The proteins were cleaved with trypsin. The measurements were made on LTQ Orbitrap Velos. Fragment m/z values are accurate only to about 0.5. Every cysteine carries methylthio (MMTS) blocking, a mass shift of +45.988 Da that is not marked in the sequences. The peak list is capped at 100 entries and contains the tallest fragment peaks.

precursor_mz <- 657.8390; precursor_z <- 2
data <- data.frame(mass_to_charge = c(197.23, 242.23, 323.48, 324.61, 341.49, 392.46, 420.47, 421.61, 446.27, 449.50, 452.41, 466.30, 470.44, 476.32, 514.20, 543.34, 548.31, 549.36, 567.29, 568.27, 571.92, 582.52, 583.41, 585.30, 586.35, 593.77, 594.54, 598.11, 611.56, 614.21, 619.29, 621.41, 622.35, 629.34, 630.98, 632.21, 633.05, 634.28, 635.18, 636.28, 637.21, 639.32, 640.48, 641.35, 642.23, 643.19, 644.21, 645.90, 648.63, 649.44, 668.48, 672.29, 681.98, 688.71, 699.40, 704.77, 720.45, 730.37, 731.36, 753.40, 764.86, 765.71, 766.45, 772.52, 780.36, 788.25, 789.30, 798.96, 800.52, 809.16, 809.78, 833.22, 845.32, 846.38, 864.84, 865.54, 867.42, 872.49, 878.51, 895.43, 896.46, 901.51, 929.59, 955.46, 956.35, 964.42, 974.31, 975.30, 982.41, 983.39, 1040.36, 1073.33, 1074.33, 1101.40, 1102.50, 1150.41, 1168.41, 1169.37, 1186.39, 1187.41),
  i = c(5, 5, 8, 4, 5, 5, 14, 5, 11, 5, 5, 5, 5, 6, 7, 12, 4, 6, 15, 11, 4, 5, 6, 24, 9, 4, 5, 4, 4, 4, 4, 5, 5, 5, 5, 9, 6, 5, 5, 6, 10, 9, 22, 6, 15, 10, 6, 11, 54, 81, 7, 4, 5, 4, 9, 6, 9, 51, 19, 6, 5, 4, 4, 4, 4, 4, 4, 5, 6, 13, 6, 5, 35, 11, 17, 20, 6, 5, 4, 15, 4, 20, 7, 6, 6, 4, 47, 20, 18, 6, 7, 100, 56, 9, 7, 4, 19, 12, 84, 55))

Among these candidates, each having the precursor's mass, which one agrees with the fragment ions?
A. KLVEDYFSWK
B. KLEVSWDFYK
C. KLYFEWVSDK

(A)
How many b and y ions match? 15 for A, 8 for B and 8 for C.

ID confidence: 0.99
Ion assignments: 242.23 b2 | 470.44 b4 | 567.29 y4 or b5-H2O | 585.30 b5 | 586.35 b5 M+1 | 648.63 prec-H2O²⁺ | 730.37 y5 | 845.32 y6 | 846.38 y6 M+1 | 895.43 b7 | 896.46 b7 M+1 | 956.35 y7-H2O | 964.42 b8-H2O | 974.31 y7 | 975.30 y7 M+1 | 982.41 b8 | 983.39 b8 M+1 | 1073.33 y8 | 1074.33 y8 M+1 | 1150.41 b9-H2O | 1168.41 b9 | 1169.37 b9 M+1 | 1186.39 y9 | 1187.41 y9 M+1